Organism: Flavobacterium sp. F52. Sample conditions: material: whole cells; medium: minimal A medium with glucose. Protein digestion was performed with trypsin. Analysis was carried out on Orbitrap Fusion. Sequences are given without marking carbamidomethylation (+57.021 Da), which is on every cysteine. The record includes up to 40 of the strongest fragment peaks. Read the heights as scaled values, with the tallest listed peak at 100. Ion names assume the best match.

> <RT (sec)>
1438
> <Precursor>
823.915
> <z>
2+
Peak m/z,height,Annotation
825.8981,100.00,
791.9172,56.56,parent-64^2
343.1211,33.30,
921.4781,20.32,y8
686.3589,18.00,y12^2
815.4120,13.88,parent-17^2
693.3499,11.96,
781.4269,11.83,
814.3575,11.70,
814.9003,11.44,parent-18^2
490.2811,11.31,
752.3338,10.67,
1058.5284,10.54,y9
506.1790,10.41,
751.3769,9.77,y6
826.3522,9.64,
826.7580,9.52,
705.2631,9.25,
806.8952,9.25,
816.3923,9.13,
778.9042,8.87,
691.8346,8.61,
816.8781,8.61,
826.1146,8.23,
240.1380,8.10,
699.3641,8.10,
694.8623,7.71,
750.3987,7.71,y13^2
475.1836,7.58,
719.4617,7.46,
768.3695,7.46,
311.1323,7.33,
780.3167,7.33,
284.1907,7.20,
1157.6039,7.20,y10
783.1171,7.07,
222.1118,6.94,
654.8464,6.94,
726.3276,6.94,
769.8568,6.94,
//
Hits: {"M[+15.9949]KVDVHAVNFTVDR": "probable, 90%"}
Elemental formula: C71H115N21O22S | Monoisotopic mass: 1645.8246 Da | Explained intensity: 29% | Backbone bonds with an ion: 6 of 13 | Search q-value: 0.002 | Observed mass: 1645.815 Da